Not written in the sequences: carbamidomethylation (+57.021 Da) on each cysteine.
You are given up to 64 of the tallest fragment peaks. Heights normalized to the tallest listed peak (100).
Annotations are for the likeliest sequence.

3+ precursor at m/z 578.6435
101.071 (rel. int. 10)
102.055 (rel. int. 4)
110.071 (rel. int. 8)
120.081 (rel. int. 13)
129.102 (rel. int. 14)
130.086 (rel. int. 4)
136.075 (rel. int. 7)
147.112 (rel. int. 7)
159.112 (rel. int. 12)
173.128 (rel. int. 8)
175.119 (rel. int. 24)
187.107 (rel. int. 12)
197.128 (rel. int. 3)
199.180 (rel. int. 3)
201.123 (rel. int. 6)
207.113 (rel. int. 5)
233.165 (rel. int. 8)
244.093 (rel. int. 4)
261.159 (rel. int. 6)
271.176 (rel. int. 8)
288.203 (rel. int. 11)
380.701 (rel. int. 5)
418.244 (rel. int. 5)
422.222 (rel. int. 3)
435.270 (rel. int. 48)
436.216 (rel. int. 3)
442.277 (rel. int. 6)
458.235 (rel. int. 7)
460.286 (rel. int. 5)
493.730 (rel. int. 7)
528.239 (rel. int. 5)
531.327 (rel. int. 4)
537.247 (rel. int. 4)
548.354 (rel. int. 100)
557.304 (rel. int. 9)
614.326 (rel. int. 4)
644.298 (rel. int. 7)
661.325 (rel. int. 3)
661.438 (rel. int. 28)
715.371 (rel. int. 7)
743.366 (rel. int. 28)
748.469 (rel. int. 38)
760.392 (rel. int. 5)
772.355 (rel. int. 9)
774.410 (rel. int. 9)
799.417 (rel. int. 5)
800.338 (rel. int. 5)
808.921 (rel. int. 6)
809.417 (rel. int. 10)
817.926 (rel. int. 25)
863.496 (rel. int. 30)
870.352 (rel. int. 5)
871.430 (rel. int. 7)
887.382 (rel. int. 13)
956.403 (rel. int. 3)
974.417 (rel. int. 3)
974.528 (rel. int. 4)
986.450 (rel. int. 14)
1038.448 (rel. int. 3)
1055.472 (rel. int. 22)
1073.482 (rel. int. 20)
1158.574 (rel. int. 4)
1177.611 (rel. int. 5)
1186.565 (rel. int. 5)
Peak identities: y1 at 175.119, y2 at 288.203, y3 at 435.270, y4 at 548.354, y5 at 661.438, y6 at 748.469, y7 at 863.496, y10 at 1177.611, y13^2 at 774.410, y14^2 at 817.926, b2 at 187.107, b4 at 442.277, b5 at 557.304, b6 at 614.326, b7 at 743.366, b8 at 871.430, b8^2 at 436.216, b9 at 986.450, b9^2 at 493.730, b10 at 1073.482, b10^2 at 537.247, b11 at 1186.565, y2-17 at 271.176, y3-17 at 418.244, y4-17 at 531.327, y8-17 at 974.528, y14-18^2 at 808.921, y14-17^2 at 809.417, b10-18 at 1055.472, b10-18^2 at 528.239, a2 at 159.112, a7 at 715.371, a11 at 1158.574, internal-SI-28 at 173.128, internal-SI at 201.123, internal-LF-28 at 233.165, internal-QD at 244.093, internal-LF at 261.159, internal-SVRN(deam) at 458.235, Imm-Q at 101.071, Imm-E at 102.055, Imm-F at 120.081
Assignment: VSVRN(deam)GEQDSILFIR, confident
Mods: deamidation on N5; Chemical formula: C75H124N22O25; Calculated mass: 1732.9108 Da; Error: -1.2 ppm; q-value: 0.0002; Protein's organism: Homo sapiens; Precursor neutral mass: 1732.909 Da

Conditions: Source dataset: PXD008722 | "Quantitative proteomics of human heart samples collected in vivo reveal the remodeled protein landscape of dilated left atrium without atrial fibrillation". Source organism: Homo sapiens. Sample details: material: right atrium biopsy; clinical group: mitral valve regurgitation; fraction: 3. The peptides result from digestion with trypsin. How were the spectra acquired? On Q Exactive, using HCD.